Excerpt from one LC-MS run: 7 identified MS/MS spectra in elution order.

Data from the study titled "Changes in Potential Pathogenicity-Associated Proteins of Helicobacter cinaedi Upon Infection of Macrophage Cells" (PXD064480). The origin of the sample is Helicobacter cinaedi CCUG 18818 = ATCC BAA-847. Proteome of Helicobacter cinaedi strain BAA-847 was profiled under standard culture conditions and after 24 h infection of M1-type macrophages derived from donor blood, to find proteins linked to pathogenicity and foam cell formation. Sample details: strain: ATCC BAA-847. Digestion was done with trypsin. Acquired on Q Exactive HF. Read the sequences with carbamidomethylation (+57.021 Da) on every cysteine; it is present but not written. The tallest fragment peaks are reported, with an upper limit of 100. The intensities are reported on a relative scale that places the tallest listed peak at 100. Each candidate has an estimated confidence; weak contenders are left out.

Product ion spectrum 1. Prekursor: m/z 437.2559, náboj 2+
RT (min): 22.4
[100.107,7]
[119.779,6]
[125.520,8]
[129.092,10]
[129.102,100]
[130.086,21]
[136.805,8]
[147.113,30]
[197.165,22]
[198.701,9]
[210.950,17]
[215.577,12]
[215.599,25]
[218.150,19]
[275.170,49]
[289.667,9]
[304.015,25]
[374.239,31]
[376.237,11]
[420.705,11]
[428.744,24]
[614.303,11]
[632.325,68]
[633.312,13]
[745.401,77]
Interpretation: KLEEVGAK 99%
Monoisotopic mass: 872.4967 Da; Explained intensity: 67%; Neutral mass: 872.497 Da
What each peak is: 147.113 (y1); 218.150 (y2); 275.170 (y3); 374.239 (y4); 632.325 (y6); 745.401 (y7); 129.102 (y1-H2O); 130.086 (y1-NH3); 428.744 (precursor-NH3(2+))

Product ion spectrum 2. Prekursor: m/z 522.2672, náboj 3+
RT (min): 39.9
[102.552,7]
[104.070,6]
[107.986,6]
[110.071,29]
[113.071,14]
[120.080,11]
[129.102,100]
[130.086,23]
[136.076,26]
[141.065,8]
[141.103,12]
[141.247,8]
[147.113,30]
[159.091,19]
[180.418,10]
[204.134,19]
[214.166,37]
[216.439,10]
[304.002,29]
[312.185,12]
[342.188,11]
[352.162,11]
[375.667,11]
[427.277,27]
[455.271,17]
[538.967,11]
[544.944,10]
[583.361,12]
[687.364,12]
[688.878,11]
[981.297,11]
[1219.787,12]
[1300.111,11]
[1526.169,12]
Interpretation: RANLKGENEYWGK 90%
Monoisotopic mass: 1563.7794 Da; Explained intensity: 50%; Neutral mass: 1563.780 Da
What each peak is: 147.113 (y1); 204.134 (y2); 342.188 (b3); 455.271 (b4); 583.361 (b5); 129.102 (y1-H2O); 130.086 (y1-NH3); 312.185 (b6-NH3(2+)); 427.277 (a4); 136.076 (Imm-Y); 159.091 (Imm-W)

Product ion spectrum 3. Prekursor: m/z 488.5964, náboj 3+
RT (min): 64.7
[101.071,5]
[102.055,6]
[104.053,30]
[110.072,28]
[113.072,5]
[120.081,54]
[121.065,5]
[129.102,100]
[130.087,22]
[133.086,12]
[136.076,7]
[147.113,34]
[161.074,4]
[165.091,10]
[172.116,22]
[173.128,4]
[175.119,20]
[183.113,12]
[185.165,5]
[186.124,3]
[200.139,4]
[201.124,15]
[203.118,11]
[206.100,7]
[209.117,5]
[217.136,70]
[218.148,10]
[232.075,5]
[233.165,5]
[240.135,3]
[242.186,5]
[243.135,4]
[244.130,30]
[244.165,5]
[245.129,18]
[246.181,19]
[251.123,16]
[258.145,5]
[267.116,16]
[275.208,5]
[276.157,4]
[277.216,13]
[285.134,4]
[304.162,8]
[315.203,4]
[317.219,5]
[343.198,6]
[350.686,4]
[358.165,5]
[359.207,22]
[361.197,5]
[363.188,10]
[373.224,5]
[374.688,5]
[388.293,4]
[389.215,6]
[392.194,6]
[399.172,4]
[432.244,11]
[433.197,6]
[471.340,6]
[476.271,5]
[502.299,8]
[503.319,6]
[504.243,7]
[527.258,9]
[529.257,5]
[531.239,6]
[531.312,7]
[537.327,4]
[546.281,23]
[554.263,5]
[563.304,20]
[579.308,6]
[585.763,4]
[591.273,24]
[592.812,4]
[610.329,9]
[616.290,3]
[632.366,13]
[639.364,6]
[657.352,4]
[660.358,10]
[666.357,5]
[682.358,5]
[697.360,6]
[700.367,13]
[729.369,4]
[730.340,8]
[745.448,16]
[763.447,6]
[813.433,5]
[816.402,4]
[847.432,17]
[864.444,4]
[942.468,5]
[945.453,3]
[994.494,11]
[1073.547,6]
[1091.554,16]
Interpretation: TKEIQGFEVDVAK 99%
Monoisotopic mass: 1462.7668 Da; Explained intensity: 28%; Neutral mass: 1462.767 Da
What each peak is: 147.113 (y1); 218.148 (y2); 317.219 (y3); 432.244 (y4); 531.312 (y5); 660.358 (y6); 864.444 (y8); 657.352 (b6); 129.102 (y1-H2O); 130.087 (y1-NH3); 200.139 (y2-H2O); 201.124 (y2-NH3); 847.432 (y8-NH3); 101.071 (Imm-Q); 102.055 (Imm-E); 120.081 (Imm-F)

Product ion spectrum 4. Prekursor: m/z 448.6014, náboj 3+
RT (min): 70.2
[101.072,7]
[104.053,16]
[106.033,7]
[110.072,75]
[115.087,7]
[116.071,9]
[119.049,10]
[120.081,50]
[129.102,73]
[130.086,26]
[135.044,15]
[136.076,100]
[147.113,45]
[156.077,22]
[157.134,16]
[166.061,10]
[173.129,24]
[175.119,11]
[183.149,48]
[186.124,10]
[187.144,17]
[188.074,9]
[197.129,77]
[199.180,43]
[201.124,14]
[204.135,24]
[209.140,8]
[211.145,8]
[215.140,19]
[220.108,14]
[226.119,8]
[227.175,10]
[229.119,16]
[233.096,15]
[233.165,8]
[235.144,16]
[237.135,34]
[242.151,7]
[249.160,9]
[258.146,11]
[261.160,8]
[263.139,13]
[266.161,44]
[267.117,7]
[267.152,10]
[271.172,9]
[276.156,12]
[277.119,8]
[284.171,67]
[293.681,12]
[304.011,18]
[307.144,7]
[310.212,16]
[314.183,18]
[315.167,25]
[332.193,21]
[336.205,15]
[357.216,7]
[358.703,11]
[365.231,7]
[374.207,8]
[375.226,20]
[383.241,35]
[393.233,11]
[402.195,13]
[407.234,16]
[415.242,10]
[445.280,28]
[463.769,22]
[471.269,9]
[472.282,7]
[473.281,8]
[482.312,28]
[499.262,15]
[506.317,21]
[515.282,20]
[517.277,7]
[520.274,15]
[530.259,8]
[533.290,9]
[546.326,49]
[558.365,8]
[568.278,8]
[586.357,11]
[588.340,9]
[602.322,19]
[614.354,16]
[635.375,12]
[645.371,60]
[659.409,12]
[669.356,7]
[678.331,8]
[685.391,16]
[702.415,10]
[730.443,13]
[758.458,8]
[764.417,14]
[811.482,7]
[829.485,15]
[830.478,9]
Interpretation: TGKDLVAITLQGK 99%
Monoisotopic mass: 1342.7820 Da; Explained intensity: 24%; Neutral mass: 1342.782 Da
What each peak is: 147.113 (y1); 204.135 (y2); 332.193 (y3); 445.280 (y4); 546.326 (y5); 659.409 (y6); 730.443 (y7); 402.195 (b4); 515.282 (b5); 258.146 (b5(2+)); 614.354 (b6); 685.391 (b7); 129.102 (y1-H2O); 130.086 (y1-NH3); 186.124 (y2-H2O); 314.183 (y3-H2O); 315.167 (y3-NH3); 357.216 (y7-NH3(2+)); 374.207 (a4); 586.357 (a6); 101.072 (Imm-Q)

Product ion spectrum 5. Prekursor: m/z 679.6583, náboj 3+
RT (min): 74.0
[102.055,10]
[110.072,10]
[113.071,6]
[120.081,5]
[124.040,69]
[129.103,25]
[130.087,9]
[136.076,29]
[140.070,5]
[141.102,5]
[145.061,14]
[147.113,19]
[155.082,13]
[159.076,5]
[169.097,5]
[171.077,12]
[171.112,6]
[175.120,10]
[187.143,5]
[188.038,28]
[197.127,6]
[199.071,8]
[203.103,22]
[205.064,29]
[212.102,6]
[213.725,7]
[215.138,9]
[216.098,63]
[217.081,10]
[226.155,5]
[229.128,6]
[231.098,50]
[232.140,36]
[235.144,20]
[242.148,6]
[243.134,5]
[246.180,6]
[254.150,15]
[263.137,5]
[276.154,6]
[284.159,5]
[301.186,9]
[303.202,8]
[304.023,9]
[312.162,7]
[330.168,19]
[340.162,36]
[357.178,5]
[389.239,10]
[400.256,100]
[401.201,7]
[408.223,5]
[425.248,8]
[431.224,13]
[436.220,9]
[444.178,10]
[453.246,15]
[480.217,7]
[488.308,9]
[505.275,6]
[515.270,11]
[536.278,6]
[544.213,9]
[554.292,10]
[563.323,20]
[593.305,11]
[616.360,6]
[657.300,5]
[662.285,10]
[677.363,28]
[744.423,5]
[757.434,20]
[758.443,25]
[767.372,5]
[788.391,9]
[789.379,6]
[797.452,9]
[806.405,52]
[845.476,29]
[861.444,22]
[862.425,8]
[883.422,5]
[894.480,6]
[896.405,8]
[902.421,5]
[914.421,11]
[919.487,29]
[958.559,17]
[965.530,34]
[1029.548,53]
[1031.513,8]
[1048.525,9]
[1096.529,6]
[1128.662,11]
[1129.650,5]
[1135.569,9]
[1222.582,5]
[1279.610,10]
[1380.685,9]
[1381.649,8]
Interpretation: GM[Oxidation]PGGQITGSSEIENYPGVK 99%
Monoisotopic mass: 2035.9521 Da; Explained intensity: 39%; Neutral mass: 2035.953 Da
What each peak is: 147.113 (y1); 246.180 (y2); 303.202 (y3); 400.256 (y4); 563.323 (y5); 677.363 (y6); 806.405 (y7); 919.487 (y8); 1048.525 (y9); 1135.569 (y10); 1222.582 (y11); 1279.610 (y12); 1380.685 (y13); 205.064 (b2); 544.213 (b6); 657.300 (b7); 902.421 (b10); 129.103 (y1-H2O); 130.087 (y1-NH3); 788.391 (y7-H2O); 789.379 (y7-NH3); 1031.513 (y9-NH3); 480.217 (b6-CH4SO); 593.305 (b7-CH4SO); 212.102 (int(PGG)); 254.150 (int(PGV)); 330.168 (int(SEI)); 340.162 (int(PGGQ)); 357.178 (int(IEN)); 453.246 (int(PGGQI)); 554.292 (int(PGGQIT)); 102.055 (Imm-E); 136.076 (Imm-Y)

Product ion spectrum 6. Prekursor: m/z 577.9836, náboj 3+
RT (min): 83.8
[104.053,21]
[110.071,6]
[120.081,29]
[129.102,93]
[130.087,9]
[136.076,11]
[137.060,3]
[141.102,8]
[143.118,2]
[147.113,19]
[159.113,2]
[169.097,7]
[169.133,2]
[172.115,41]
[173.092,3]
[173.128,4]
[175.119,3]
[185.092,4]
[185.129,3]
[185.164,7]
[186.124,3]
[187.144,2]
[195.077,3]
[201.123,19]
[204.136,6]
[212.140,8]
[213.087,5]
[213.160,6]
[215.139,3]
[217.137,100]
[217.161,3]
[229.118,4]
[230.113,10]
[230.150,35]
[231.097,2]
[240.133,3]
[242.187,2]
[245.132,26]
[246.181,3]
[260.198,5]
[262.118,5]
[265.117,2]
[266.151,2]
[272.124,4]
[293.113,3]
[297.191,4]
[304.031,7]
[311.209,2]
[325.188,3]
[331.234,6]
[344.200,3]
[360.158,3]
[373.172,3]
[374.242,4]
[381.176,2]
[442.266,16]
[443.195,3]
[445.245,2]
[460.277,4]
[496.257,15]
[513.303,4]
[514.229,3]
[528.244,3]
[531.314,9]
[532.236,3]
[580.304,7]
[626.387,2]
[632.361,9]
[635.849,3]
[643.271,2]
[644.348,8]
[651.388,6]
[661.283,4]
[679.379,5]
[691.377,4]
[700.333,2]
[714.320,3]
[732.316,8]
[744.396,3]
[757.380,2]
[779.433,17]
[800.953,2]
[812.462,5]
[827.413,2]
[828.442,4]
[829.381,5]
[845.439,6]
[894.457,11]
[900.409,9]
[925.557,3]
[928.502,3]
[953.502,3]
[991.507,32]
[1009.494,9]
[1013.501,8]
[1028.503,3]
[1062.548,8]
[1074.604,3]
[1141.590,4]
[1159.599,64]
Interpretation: MLVTKPAPDFTAEAIK 99%
Monoisotopic mass: 1730.9277 Da; Explained intensity: 73%; Neutral mass: 1730.929 Da
What each peak is: 147.113 (y1); 260.198 (y2); 331.234 (y3); 460.277 (y4); 531.314 (y5); 632.361 (y6); 779.433 (y7); 894.457 (y8); 991.507 (y9); 496.257 (y9(2+)); 1062.548 (y10); 1159.599 (y11); 580.304 (y11(2+)); 644.348 (y12(2+)); 800.953 (y15(2+)); 245.132 (b2); 344.200 (b3); 445.245 (b4); 953.502 (b9); 129.102 (y1-H2O); 130.087 (y1-NH3); 242.187 (y2-H2O); 442.266 (y4-H2O); 513.303 (y5-H2O); 1141.590 (y11-H2O); 217.137 (a2); 141.102 (int(PA-CO)); 169.097 (int(PA)); 173.092 (int(TA)); 173.128 (int(VT-CO)); 185.092 (int(PD-CO)); 185.129 (int(AI)); 185.164 (int(LV-CO)); 201.123 (int(VT)); 212.140 (int(TK-H2O)); 213.087 (int(PD)); 213.160 (int(LV)); 230.150 (int(TK)); 266.151 (int(PAP)); 272.124 (int(AEA)); 297.191 (int(KPA)); 360.158 (int(PDF)); 373.172 (int(TAEA)); 381.176 (int(PAPD)); 528.244 (int(PAPDF)); 532.236 (int(PDFTA)); 661.283 (int(PDFTAE)); 104.053 (Imm-M); 120.081 (Imm-F)

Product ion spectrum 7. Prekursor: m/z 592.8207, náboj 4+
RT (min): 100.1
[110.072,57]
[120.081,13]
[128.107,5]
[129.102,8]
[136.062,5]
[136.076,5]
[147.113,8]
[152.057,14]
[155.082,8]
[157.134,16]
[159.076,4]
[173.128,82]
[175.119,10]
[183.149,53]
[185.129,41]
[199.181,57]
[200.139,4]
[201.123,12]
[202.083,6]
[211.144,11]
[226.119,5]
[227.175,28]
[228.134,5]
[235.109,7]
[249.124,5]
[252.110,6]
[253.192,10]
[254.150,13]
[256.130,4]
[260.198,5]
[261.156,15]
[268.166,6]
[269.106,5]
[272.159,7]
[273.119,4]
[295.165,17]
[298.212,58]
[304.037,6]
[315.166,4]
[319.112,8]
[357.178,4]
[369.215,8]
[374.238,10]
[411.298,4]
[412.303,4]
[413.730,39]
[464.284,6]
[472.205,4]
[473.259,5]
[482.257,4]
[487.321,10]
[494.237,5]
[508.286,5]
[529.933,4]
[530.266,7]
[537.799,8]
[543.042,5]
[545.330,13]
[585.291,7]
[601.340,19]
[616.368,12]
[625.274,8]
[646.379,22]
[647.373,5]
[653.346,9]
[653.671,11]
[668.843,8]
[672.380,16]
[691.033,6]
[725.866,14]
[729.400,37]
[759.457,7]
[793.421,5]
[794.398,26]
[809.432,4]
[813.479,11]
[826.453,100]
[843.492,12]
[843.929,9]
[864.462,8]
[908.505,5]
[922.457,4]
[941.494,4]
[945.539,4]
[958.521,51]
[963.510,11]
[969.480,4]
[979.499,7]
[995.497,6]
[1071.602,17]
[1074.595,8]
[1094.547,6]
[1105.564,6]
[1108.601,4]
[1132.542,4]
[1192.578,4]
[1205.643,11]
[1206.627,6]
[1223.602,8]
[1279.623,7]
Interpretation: SIPIGTIVHNIEMHPGAGGQLAR 99%
Monoisotopic mass: 2367.2481 Da; Explained intensity: 42%; Neutral mass: 2367.254 Da
What each peak is: 175.119 (y1); 601.340 (y6); 672.380 (y7); 729.400 (y8); 826.453 (y9); 413.730 (y9(2+)); 963.510 (y10); 482.257 (y10(2+)); 1094.547 (y11); 1223.602 (y12); 668.843 (y13(2+)); 725.866 (y14(2+)); 794.398 (y15(2+)); 529.933 (y15(3+)); 843.929 (y16(2+)); 979.499 (y19(2+)); 653.346 (y19(3+)); 691.033 (y20(3+)); 201.123 (b2); 941.494 (b19(2+)); 809.432 (y9-NH3); 508.286 (b10-NH3(2+)); 173.128 (a2); 226.119 (int(PGA)); 254.150 (int(IGT-H2O)); 268.166 (int(PIG)); 272.159 (int(IGT)); 357.178 (int(NIE)); 369.215 (int(PIGT)); 494.237 (int(HNIE)); 110.072 (Imm-H)